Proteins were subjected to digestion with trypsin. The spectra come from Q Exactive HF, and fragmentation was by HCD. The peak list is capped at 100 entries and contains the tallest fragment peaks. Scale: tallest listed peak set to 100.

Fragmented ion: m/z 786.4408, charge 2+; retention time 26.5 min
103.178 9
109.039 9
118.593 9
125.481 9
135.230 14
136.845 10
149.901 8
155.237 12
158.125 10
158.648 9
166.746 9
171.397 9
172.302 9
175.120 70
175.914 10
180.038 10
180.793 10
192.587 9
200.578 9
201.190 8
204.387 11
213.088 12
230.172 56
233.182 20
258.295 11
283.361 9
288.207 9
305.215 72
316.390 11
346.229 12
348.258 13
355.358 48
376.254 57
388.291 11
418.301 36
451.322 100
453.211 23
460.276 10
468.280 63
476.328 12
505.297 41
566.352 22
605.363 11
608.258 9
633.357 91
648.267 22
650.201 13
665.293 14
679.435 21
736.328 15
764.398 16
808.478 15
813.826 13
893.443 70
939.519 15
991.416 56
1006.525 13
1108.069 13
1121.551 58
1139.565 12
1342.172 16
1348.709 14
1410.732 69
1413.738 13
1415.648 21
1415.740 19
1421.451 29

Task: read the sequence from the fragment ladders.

From precursor m/z 786.4408 and charge 2+, the neutral mass comes to 1570.867 Da.

y ions: C-terminus first, starting mass water plus a proton (19.018):
y1 451.322: +432.304 = K(+304.21)
y2 566.352: +115.030 = D
y3 679.435: +113.083 = L/I
y4 808.478: +129.043 = E
y5 939.519: +131.041 = M
Delta (MH+ - last y): 632.36 = residues not identified by this step

Reading the b ions from the N-terminus, with a proton (1.007) as the start:
b1 376.254: +375.247 = A with the terminal +304.21
b2 505.297: +129.043 = E
b3 633.357: +128.060 = Q
b4 764.398: +131.041 = M
b5 893.443: +129.045 = E
b6 1006.525: +113.082 = L/I
b7 1121.551: +115.026 = D
Remainder from the last b ion to MH+ minus water: 432.31 = K(+304.21)

The spectrum is assigned to (tmtpro)-AEQMELDK(tmtpro), calculated mass 1570.852 Da. The masses do not tell L from I, so that choice is not read from the ladders.

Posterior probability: 99%
Explained peaks: 451.32 -> y1; 633.36 -> b3; 305.22 -> tag ion; 893.44 -> b5; 1121.55 -> b7; 376.25 -> b1; 505.30 -> b2; 566.35 -> y2; 679.44 -> y3; 764.40 -> b4; 939.52 -> y5; 808.48 -> y4; 348.26 -> a1; 1006.53 -> b6; 605.36 -> a3